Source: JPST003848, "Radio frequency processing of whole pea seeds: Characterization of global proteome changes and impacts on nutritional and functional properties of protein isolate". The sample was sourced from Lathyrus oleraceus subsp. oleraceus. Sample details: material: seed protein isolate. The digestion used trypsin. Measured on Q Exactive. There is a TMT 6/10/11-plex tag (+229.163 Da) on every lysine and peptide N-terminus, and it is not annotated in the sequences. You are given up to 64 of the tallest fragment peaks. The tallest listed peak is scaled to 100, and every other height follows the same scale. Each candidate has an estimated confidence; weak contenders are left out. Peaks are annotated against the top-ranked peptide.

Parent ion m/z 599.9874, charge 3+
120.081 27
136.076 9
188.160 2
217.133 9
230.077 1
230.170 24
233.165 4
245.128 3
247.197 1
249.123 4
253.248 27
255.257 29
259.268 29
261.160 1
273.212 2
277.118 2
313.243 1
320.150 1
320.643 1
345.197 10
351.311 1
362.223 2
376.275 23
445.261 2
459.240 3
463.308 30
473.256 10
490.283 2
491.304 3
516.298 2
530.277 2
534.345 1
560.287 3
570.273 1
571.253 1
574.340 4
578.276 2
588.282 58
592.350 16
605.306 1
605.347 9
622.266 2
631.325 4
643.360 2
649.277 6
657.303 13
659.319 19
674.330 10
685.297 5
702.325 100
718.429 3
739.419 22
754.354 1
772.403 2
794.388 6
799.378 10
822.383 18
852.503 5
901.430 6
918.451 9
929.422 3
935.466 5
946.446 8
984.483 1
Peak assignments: y1 (376.275) | y2 (463.308) | y3 (592.350) | y4 (739.419) | y5 (852.503) | b1 (345.197) | b2 (473.256) | b3 (588.282) | b4 (702.325) | b5 (799.378) | b6 (946.446) | y3-H2O (574.340) | b3-H2O (570.273) | b3-NH3 (571.253) | b4-NH3 (685.297) | b6-NH3 (929.422) | a2 (445.261) | a3 (560.287) | a4 (674.330) | a6 (918.451) | int(PF-CO) (217.133) | int(DN) (230.077) | int(FI-CO) (233.165) | int(PF) (245.128) | int(FE-CO) (249.123) | int(FI) (261.160) | int(FE) (277.118) | imm F (120.081) | intact tag (230.170)
Sequences that fit:
1. DQDNPFIFESK, probability 99%
Modifications: only the fixed ones
Precursor error: +3.0 ppm
Intensity explained: 65%
Bonds covered: 10 of 10
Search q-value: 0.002
Observed mass: 1796.940 Da
Cleavage: one end was not made by the enzyme